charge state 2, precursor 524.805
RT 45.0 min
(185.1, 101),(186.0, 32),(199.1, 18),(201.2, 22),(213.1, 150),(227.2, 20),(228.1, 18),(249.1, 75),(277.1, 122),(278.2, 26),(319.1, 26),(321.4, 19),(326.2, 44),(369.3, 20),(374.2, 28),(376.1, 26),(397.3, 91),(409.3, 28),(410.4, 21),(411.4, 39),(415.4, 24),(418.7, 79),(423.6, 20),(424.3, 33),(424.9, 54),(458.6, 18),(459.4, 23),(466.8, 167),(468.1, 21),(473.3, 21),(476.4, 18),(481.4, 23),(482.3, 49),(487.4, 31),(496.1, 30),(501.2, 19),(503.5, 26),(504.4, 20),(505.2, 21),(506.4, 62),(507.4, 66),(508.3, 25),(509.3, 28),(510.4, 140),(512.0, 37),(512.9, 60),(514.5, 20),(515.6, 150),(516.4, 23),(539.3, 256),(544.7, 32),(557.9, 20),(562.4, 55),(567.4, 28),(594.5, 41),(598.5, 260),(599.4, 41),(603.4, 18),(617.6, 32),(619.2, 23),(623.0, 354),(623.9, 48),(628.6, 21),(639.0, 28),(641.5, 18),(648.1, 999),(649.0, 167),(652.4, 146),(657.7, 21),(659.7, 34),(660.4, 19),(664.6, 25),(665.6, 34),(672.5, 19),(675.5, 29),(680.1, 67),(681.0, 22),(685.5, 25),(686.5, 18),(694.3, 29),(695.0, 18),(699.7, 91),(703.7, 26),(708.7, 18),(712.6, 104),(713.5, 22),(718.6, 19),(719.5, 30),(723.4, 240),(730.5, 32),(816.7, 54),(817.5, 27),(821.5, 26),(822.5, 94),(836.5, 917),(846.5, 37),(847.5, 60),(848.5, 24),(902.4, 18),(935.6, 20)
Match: IVIALGYGDK - 99%
Mods: none
Chemical formula: C49H81N11O14
Theoretical neutral mass: 1047.5964 Da
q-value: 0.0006
Order taken from the database: G8-K10
Ions assigned: 185.1 = a2, 213.1 = b2, 319.1 = y3, 326.2 = b3, 397.3 = b4, 482.3 = y4, 510.4 = b5, 539.3 = y5, 567.4 = b6, 652.4 = y6, 712.6 = b7-H2O, 713.5 = b7-H2O 13C, 723.4 = y7, 730.5 = b7, 836.5 = y8, 935.6 = y9

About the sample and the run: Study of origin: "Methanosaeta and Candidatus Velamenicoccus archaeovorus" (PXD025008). Recorded for this sample: run type: fraction series; organism: Methanosaeta and Candidatus Velamenicoccus archaeovorus (enrichment culture); material: cells; medium: methanogenic medium with limonene as carbon source; fraction: gel slice 10. Proteins were digested with trypsin. For these measurements the instrument was LTQ Orbitrap Velos and fragmentation was done by CID. Expect fragment mass errors of up to 0.5 m/z.